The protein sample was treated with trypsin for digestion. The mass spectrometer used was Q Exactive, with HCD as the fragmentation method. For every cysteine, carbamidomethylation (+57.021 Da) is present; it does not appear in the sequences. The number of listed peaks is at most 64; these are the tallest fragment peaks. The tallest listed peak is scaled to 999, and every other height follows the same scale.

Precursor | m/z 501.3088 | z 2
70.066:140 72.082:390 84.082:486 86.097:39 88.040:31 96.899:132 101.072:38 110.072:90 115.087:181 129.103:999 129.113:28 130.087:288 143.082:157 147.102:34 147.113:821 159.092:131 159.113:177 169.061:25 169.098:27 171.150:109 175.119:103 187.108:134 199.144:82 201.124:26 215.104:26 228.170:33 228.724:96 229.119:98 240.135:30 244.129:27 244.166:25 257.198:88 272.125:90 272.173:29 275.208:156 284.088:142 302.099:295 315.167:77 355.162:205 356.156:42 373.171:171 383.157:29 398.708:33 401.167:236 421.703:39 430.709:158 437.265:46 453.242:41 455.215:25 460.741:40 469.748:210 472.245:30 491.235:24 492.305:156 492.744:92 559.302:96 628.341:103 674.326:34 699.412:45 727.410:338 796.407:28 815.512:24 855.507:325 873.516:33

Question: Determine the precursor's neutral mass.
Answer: In daltons, 1000.603, from (m/z − 1.00728) × 2.

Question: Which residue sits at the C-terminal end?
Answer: K = lysine.

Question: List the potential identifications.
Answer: SVGREVVKK (98%)

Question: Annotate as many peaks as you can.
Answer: 72.082 = imm V | 84.082 = imm K-NH3 | 129.103 = y1-H2O | 129.113 = imm R | 130.087 = y1-NH3 | 147.113 = y1 | 159.113 = a2 | 169.098 = b2-H2O | 187.108 = b2 | 244.129 = b3 | 257.198 = y2-H2O | 275.208 = y2 | 492.305 = prec-H2O^2 | 628.341 = b6 | 699.412 = a7 | 727.410 = b7 | 815.512 = y7 | 855.507 = b8

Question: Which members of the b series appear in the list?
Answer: b2, b3, b6, b7 and b8.

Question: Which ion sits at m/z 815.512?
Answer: That's y7 at m/z 815.512, in other words the last 7 residues (GREVVKK), charge 1+.

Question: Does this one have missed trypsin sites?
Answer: 2 found, after R4 and K8.